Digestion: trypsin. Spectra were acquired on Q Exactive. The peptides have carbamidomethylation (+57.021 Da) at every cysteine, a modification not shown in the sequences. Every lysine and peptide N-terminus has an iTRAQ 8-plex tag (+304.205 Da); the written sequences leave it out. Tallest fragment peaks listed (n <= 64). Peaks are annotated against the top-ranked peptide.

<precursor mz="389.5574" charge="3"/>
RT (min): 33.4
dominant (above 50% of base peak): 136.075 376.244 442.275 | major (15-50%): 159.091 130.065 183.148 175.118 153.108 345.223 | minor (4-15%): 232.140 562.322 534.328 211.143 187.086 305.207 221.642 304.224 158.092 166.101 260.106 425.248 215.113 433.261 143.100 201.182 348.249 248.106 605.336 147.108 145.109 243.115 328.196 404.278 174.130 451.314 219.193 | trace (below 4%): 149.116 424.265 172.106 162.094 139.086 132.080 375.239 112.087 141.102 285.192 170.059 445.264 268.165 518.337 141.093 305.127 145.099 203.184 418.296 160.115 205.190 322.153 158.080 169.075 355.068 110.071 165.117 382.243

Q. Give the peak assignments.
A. 175.118 is y1, 232.140 is y2, 345.223 is y3, 442.275 is y4, 221.642 is y4^2, 605.336 is y5, 376.244 is b1, 562.322 is b2, 158.092 is y1-NH3, 215.113 is y2-NH3, 328.196 is y3-NH3, 424.265 is y4-H2O, 425.248 is y4-NH3, 534.328 is a2, 183.148 is int(PL-CO), 211.143 is int(PL), 268.165 is int(PLG), 112.087 is immonium R-NH3, 136.075 is immonium Y, 159.091 is immonium W

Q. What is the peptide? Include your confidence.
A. AWYPLGR
Assignment confidence: 99%
Other contenders: none in contention